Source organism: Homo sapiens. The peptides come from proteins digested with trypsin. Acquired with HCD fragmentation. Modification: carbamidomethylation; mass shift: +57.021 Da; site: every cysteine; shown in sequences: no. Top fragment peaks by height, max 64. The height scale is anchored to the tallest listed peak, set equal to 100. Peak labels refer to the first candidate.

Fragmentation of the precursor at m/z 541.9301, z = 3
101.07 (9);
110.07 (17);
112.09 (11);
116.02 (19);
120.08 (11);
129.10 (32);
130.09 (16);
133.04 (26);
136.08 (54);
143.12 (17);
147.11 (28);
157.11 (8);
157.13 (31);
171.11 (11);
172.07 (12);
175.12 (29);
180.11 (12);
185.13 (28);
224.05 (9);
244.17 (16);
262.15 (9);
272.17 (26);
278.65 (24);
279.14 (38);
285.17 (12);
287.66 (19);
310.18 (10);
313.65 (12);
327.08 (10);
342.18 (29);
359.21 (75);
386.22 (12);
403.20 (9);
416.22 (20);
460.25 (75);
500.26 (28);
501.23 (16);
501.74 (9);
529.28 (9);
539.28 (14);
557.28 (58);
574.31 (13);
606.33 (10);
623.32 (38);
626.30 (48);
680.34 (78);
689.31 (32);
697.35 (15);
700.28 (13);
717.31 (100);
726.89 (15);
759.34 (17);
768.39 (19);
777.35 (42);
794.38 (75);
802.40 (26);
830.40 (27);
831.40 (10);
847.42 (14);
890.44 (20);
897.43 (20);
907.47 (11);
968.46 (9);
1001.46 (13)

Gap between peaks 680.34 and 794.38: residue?
A residue mass of 114.04, that of asparagine (N), matches the observed gap of 114.04.

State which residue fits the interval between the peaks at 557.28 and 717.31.
They sit 160.03 apart, and that matches cysteine (C) with carbamidomethylation (residue mass 160.03).

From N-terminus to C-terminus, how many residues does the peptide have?
The peptide is 14 residues long.

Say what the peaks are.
{"175.12": "y(1)", "262.15": "y(2)", "359.21": "y(3)", "180.11": "y(3)++", "460.25": "y(4)", "623.32": "y(5)", "680.34": "y(6)", "794.38": "y(7)", "907.47": "y(8)", "285.17": "b(2)", "386.22": "b(3)", "500.26": "b(4)", "557.28": "b(5)", "279.14": "b(5)++", "717.31": "b(6)", "830.40": "b(7)", "1001.46": "b(9)", "501.23": "b(9)++", "157.11": "y(1)-H2O", "342.18": "y(3)-NH3", "777.35": "y(7)-NH3", "890.44": "y(8)-NH3", "700.28": "b(6)-NH3", "529.28": "a(5)", "689.31": "a(6)", "802.40": "a(7)", "172.07": "int NG", "101.07": "immonium Q", "112.09": "immonium R-NH3", "133.04": "immonium C(cam)", "136.08": "immonium Y"}

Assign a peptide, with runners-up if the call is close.
1. RQTNGCLNGYTPSR, 99%